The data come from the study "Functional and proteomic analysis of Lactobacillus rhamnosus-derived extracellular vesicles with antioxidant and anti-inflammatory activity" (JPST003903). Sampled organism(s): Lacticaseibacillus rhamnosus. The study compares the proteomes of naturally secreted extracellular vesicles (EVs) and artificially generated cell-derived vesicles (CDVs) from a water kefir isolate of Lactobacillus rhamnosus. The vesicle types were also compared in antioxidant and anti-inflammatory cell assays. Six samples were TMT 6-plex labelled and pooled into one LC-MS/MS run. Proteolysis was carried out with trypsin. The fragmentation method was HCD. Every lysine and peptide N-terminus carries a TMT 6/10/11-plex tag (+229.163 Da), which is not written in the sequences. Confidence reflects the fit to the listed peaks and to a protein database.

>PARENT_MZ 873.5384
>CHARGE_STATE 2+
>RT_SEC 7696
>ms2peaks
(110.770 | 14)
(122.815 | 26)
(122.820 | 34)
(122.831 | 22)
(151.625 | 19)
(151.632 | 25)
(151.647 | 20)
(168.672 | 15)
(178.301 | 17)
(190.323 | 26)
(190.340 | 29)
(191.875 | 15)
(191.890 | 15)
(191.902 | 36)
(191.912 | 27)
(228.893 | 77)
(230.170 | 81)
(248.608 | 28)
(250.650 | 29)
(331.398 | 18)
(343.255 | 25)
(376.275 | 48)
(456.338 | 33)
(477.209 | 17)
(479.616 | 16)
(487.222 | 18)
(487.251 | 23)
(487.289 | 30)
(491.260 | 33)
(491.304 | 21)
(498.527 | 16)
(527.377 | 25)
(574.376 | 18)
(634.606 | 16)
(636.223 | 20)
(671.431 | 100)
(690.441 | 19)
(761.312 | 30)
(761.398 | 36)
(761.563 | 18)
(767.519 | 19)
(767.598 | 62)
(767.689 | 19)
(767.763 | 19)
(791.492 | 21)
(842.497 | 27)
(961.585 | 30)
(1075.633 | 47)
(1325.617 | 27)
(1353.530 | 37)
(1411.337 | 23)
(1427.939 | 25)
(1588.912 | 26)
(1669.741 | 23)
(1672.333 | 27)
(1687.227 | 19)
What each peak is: cleaved tag 230.170 | b1 343.255 | y1 376.275 | b2 456.338 | b3 527.377 | y3 574.376 | y4 671.431 | b4 690.441 | b5 791.492 | y6 842.497 | b7 961.585 | b8 1075.633
Leading candidate: ILAYTLGNPPTK (almost certain)
Molecular formula: C76[13C]8H138N16[15N]2O21
Calculated monoisotopic mass: 1745.0493 Da
Matched intensity: 30%
Bond coverage: 10 of 11
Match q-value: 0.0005
Residues whose order the peaks leave open: P10-T11